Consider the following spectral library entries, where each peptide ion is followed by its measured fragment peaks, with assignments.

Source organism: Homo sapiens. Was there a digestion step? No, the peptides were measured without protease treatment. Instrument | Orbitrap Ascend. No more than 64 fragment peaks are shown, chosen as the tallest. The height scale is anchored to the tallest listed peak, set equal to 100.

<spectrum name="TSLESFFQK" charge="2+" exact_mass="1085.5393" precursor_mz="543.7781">
<m_z>111.044 119.049 120.081 129.102 130.086 132.102 133.086 136.076 147.113 155.071 161.093 165.055 170.060 173.129 177.112 182.081 189.088 195.123 201.124 216.098 228.135 233.165 243.136 246.145 249.160 253.119 258.145 276.134 284.161 299.093 391.162 422.239 423.201 428.774 442.772 450.224 478.290 512.757 569.307 656.341 696.424 727.490 731.359 764.413 785.380 793.401 808.134 809.443 835.447 840.573 843.502 844.480 884.533 892.482 898.466 906.484 913.708 936.505 937.497 956.598 957.554 972.504 985.498 1085.557</m_z>
<rel_int>7 6 23 35 6 6 25 35 7 8 12 14 7 8 8 30 11 5 6 8 8 7 6 5 17 5 6 7 9 10 6 8 6 6 6 5 9 8 9 32 7 8 6 6 44 10 5 28 11 21 10 24 12 18 62 13 6 9 5 6 6 9 9 100</rel_int>
<assignment>"" "" "imm. F" "y1-H2O+" "y1-NH3+" "" "" "" "y1+" "" "a2+" "" "" "" "" "" "b2+" "" "" "" "" "" "" "" "" "" "y2-NH3+" "" "b3-H2O+" "" "" "y3+" "int FFQ" "" "" "" "" "" "y4+" "y5+" "" "" "" "" "y6+" "" "" "" "" "" "" "" "" "" "y7+" "" "" "" "" "" "" "" "y8+" ""</assignment>
</spectrum>
Reliability: 99%

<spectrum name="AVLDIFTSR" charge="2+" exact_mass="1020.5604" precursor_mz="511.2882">
<m_z>120.081 129.102 143.118 171.113 175.119 183.113 185.165 201.124 229.119 239.176 262.151 284.198 312.179 328.187 342.203 363.199 399.224 426.236 623.352 720.368 738.379 753.394 833.450 851.464 866.478</m_z>
<rel_int>4 1 33 9 2 2 1 4 5 2 2 2 1 2 1 9 6 2 39 1 64 3 3 100 1</rel_int>
<assignment>"imm. F" "" "a2+" "b2+" "y1+" "" "" "int LD-CO" "int LD" "" "y2+" "b3+" "y5++" "int VLD" "int LDI" "y3+" "b4+" "y7++" "y5+" "y6-H2O+" "y6+" "" "y7-H2O+" "y7+" ""</assignment>
</spectrum>
Reliability: 99%

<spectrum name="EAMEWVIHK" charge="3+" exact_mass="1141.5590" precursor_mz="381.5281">
<m_z>110.060 110.071 120.081 123.081 127.087 129.102 130.065 130.086 136.076 147.113 155.082 156.077 159.092 166.061 173.129 175.091 183.077 185.165 187.086 188.074 212.165 233.096 234.124 248.666 251.150 257.140 258.160 261.091 266.161 268.109 269.161 270.123 280.108 284.172 285.135 288.135 298.119 310.176 314.117 315.113 316.129 350.219 364.151 364.179 379.246 397.190 397.257 397.723 415.196 441.247 447.171 492.276 496.326 506.273 524.285 671.353 682.403 758.384 763.379 793.438 811.445 894.482 906.470 1049.565</m_z>
<rel_int>9 62 41 8 31 59 17 30 8 15 75 16 52 18 22 11 15 8 9 17 14 19 18 9 52 10 11 36 46 14 9 27 11 96 44 11 23 10 22 9 9 22 10 9 10 11 72 15 8 8 8 35 69 12 9 8 92 69 100 93 49 18 27 22</rel_int>
<assignment>"" "imm. H" "" "" "" "y1-H2O+" "" "y1-NH3+" "" "y1+" "" "" "imm. W" "" "" "" "b2-H2O+" "" "" "" "" "" "" "y4++" "" "" "" "" "y2-H2O+" "" "" "" "" "y2+" "" "" "" "" "b3-H2O+" "" "" "int VIH" "" "" "y3-H2O+" "int EWV-H2O" "y3+" "" "int EWV" "" "int MEW" "" "y4+" "" "" "" "y5+" "" "" "y6-H2O+" "y6+" "" "" ""</assignment>
</spectrum>
Reliability: 99%

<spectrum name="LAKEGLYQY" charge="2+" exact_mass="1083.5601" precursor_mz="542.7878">
<m_z>119.049 120.081 123.044 129.102 133.086 136.076 147.044 157.134 159.113 165.055 173.081 181.097 182.081 185.128 200.139 219.134 247.108 275.103 292.129 293.114 300.156 310.140 351.713 424.256 428.251 442.266 445.211 456.177 463.220 473.205 499.288 563.319 584.378 591.317 594.364 608.341 610.320 612.372 662.352 678.359 679.376 691.380 702.346 719.373 723.408 747.442 757.423 773.382 775.436 790.411 792.463 848.422 858.466 875.500 883.419 885.479 886.470 898.380 900.335 900.447 903.495 954.457 971.484 1067.547</m_z>
<rel_int>6 3 4 31 6 85 5 27 4 31 4 7 46 15 6 5 12 5 72 43 6 18 5 5 18 9 3 9 5 6 14 4 9 28 9 8 4 52 16 6 6 4 5 39 4 43 17 4 82 35 37 4 10 9 32 8 8 4 4 100 66 36 67 8</rel_int>
<assignment>"" "" "" "" "" "imm. Y" "" "a2+" "" "" "" "" "y1+" "b2+" "int AK" "" "" "" "y2-H2O+" "y2-NH3+" "int EGL" "y2+" "" "b4-H2O+" "int KEGL" "b4+" "" "y3-NH3+" "int EGLY" "y3+" "b5+" "" "a6+" "" "b6-H2O+" "" "" "b6+" "" "" "" "" "" "" "" "a7+" "b7-H2O+" "" "b7+" "" "" "" "" "a8+" "y7-NH3+" "b8-H2O+" "b8-NH3+" "" "" "y7+" "b8+" "y8-NH3+" "y8+" ""</assignment>
</spectrum>
Reliability: 99%

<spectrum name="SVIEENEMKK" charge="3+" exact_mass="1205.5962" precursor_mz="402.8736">
<m_z>110.071 114.092 120.081 120.975 120.988 121.011 121.024 121.044 121.062 129.018 129.102 130.086 136.076 139.003 143.118 145.097 147.113 157.013 159.113 159.121 171.138 173.129 175.119 185.081 185.165 187.108 198.076 207.113 209.941 215.139 217.034 226.119 241.178 243.134 244.092 257.198 260.143 275.208 354.084 355.125 373.137 380.685 384.233 406.248 408.223 477.223 486.163 502.178 511.257 538.782 575.321 577.528 578.344 606.338 617.352 649.332 660.379 778.376 889.403 907.420 1020.503 1033.554 1100.709 1149.458</m_z>
<rel_int>5 6 8 11 10 23 8 19 19 22 50 14 12 18 4 7 12 6 100 5 4 7 4 13 3 5 3 3 3 21 4 5 10 13 6 4 4 5 3 8 3 4 3 5 3 4 4 5 3 5 5 4 4 6 4 10 4 42 37 61 20 13 4 6</rel_int>
<assignment>"" "" "" "" "" "" "" "" "" "" "y1-H2O+" "y1-NH3+" "" "" "" "" "y1+" "" "a2+" "" "" "" "" "" "" "b2+" "" "" "" "int IE-CO" "" "" "" "int IE" "int EN" "y2-H2O+" "int MK" "y2+" "" "int EEN-H2O" "int EEN" "y6-H2O++" "" "y3+" "" "" "" "int EENE" "" "" "" "" "" "" "" "y5+" "" "y6+" "y7-H2O+" "y7+" "y8+" "" "" ""</assignment>
</spectrum>
Reliability: 99%